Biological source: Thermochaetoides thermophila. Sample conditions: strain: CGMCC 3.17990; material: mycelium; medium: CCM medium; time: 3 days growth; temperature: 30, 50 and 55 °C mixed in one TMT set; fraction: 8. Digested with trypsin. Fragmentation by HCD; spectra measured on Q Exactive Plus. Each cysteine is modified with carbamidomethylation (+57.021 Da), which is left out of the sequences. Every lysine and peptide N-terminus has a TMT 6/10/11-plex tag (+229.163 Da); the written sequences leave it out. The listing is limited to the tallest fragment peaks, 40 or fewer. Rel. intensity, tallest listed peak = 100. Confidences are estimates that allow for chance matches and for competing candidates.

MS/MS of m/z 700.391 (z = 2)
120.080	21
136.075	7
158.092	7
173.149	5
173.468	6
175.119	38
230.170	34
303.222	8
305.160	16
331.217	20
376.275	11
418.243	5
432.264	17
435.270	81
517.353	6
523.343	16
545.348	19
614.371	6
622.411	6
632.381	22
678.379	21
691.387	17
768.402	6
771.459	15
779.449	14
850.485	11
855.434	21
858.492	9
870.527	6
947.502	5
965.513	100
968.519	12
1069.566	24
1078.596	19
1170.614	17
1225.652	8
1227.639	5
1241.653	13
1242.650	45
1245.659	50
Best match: TTISFADLFR (99%)
Cleavages seen: 9 of 9; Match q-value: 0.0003; Source protein: Endo-1,3(4)-beta-glucanase-like protein (CTHT_0052110, G0SDK5); Protein positions: 1084-1093; Organism: Chaetomium thermophilum
Peak identities: 965.513: b7; 435.270: y3; 175.119: y1; 230.170: cleaved tag; 1069.566: y9; 632.381: b4; 855.434: y7; 120.080: immonium F; 331.217: b1; 1078.596: b8; 545.348: b3; 432.264: b2; 691.387: precursor-H2O++; 305.160: y2-NH3; 779.449: b5; 968.519: y8; 850.485: b6; 303.222: a1; 158.092: y1-NH3; 614.371: b4-H2O; 768.402: y6; 517.353: a3; 947.502: b7-H2O; 418.243: y3-NH3